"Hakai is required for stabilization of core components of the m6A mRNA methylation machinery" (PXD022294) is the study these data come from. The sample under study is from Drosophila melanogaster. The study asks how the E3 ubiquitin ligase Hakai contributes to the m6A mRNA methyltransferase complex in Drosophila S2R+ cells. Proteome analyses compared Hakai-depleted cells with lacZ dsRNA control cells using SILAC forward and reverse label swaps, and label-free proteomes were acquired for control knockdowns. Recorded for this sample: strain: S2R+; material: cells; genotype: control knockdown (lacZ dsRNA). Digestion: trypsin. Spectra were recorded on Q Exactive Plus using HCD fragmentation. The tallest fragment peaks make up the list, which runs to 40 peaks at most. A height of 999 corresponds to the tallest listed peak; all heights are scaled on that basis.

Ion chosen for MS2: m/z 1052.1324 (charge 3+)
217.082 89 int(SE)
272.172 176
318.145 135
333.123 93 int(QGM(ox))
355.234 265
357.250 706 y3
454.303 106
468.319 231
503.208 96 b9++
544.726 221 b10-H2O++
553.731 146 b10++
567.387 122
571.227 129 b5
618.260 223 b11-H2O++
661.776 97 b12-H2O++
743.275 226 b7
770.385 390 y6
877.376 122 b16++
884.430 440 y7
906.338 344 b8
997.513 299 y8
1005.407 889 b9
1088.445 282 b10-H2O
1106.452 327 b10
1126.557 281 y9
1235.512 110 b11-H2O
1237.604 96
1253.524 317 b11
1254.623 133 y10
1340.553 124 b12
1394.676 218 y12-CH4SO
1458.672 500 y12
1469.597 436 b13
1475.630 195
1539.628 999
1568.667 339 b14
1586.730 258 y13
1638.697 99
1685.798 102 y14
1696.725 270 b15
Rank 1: HGFNDGDYVTFSEVQGM(ox)QELNGC(nem)QPLK, 99%
Formula: C136H200N36O47S2; Intensity explained: 77%; Cleavages seen: 17 of 26; Measured neutral mass: 3153.375 Da; Order not fixed by the main ion series: H1-D5, G6-D7, G22-Q24, P25-K27